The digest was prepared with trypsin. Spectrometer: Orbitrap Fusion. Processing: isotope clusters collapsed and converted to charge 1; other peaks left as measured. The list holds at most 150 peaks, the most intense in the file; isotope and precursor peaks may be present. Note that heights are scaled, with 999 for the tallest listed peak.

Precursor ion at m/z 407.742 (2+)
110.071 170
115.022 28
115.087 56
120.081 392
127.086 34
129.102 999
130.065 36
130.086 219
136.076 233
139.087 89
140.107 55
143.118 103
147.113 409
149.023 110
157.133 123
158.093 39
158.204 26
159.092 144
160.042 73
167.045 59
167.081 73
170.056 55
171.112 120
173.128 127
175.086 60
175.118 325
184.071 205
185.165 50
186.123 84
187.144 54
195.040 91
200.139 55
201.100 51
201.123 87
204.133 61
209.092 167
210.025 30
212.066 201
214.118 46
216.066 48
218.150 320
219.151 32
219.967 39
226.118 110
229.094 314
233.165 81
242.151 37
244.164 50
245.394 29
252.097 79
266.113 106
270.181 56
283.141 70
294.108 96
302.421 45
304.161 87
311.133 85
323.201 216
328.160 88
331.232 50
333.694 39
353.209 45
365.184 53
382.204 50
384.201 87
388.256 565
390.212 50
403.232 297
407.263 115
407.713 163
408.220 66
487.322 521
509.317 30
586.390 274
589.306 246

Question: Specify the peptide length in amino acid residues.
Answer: Its length is 8 residues.

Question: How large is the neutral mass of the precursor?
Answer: The neutral mass is 813.469 Da, from (m/z − 1.00728) × 2.

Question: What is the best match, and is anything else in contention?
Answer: NNVVGLAK (99%)

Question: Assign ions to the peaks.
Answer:
129.102 y1-H2O
388.256 y4
487.322 y5
147.113 y1
218.150 y2
229.094 b2
586.390 y6
130.086 y1-NH3
212.066 b2-NH3
328.160 b3
201.123 y2-NH3
311.133 b3-NH3
270.181 internal-VGL
200.139 y2-H2O
201.100 a2
331.232 y3
244.164 y5++
242.151 internal-GLA
219.151 y2 iso1